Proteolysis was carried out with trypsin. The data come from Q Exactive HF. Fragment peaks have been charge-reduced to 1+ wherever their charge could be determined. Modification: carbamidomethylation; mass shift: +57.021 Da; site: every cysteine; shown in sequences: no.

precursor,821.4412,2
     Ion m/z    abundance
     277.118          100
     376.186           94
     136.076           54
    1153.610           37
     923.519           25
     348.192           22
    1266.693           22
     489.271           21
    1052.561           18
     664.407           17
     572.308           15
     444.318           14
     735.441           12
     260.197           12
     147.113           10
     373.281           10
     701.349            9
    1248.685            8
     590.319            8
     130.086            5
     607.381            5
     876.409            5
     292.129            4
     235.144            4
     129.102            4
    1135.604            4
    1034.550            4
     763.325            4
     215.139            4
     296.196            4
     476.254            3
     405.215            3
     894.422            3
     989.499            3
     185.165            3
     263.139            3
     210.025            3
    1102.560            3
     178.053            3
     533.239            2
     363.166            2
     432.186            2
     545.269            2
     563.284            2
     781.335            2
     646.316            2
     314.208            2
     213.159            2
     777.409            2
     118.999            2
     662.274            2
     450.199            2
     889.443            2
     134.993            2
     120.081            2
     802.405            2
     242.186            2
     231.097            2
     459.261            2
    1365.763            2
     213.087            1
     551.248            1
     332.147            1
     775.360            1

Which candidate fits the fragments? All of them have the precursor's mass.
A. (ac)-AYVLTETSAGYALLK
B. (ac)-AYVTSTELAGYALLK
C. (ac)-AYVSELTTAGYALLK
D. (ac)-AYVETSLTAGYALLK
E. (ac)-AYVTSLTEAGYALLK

Candidate A.

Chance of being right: 99%
Explained peaks: y1-H2O = 129.102, y1-NH3 = 130.086, imm. Y = 136.076, y1 = 147.113, internal-VL-CO = 185.165, internal-TE-H2O = 213.087, internal-VL = 213.159, internal-LT = 215.139, internal-TE = 231.097, internal-YV-CO = 235.144, y2-H2O = 242.186, y2 = 260.197, internal-YV = 263.139, b2 = 277.118, internal-AGY = 292.129, internal-VLT-H2O = 296.196, internal-VLT = 314.208, internal-TET = 332.147, a3 = 348.192, internal-AGYA = 363.166, y3 = 373.281, b3 = 376.186, internal-GYAL = 405.215, y4 = 444.318, b4 = 489.271, b5-H2O = 572.308, b5 = 590.319, y5 = 607.381, y6 = 664.407, b6-H2O = 701.349, y7 = 735.441, b7-H2O = 802.405, y9 = 923.519, y10-H2O = 1034.550, y10 = 1052.561, y11-H2O = 1135.604, y11 = 1153.610, y12-H2O = 1248.685, y12 = 1266.693, y13 = 1365.763